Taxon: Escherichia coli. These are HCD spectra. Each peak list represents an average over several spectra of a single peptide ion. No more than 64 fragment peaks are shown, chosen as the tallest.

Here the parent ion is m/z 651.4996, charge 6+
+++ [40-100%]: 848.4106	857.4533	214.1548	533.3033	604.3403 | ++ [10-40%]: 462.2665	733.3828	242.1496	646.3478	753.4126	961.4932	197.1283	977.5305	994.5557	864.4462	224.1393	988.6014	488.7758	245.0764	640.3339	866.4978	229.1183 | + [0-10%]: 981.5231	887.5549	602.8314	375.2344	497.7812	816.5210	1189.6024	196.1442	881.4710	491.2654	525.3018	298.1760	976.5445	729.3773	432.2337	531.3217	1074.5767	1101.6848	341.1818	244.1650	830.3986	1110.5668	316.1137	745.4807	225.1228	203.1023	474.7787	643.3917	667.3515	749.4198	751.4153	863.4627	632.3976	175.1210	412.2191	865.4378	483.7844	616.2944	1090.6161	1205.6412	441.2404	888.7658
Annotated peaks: y2 at 244.17, y3-H2O at 341.18, y5 at 616.29, y6 at 729.38, b25³⁺ at 888.77
Best match: AKHLFTSESVSEGHPDKIADQISDAVLDAILEQDPK
Confidence in the match: 0.60
Lower-ranked matches: something else, 0.40